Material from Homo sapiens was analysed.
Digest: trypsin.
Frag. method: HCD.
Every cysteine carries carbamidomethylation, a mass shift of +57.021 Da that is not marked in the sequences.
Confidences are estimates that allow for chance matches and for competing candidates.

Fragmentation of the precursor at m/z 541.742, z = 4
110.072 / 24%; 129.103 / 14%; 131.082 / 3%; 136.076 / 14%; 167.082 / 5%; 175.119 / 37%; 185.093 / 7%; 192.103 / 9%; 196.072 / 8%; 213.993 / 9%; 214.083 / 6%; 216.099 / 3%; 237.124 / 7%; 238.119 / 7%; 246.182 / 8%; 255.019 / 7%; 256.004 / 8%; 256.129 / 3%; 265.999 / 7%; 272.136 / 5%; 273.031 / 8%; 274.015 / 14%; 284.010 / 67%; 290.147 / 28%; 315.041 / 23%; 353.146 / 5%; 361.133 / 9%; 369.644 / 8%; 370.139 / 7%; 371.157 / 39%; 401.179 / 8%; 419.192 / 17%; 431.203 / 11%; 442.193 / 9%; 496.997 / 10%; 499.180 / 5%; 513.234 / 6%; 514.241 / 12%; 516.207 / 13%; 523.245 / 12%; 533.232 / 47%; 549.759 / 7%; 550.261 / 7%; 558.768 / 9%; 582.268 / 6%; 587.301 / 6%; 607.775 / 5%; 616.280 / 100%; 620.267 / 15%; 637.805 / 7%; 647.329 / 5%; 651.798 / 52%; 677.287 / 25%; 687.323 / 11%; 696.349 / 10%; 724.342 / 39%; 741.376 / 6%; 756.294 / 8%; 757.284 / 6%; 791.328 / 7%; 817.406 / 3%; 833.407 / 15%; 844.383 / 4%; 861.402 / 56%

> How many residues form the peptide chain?
It contains 20 residues.

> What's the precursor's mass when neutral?
2162.939 Da, where the mass equals 4 times (m/z − 1.00728).

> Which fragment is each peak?
b11++ = 616.280, b7+ = 861.402, b12++ = 651.798, y4+ = 533.232, internal PSAD = 371.157, b6+ = 724.342, y1+ = 175.119, y2+ = 290.147, y6+ = 677.287, imm. H = 110.072, y3+ = 419.192, y5+ = 620.267, a7+ = 833.407, imm. Y = 136.076, y4-NH3+ = 516.207, b9-H2O++ = 514.241, b9++ = 523.245, b7++ = 431.203, b13++ = 687.323, a6+ = 696.349, internal PSADA = 442.193, b10++ = 558.768, y3-H2O+ = 401.179, b10-H2O++ M+1 = 550.261, internal PSA-H2O = 238.119, internal PS = 185.093, y7+ = 791.328, b10-H2O++ = 549.759, b4+ = 582.268, internal PSADAA = 513.234, internal PS-H2O = 167.082, b2+ = 272.136, b7-NH3+ = 844.383, internal PSA = 256.129

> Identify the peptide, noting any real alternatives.
1. RDFYAAHPSADAANGSNEDR, very high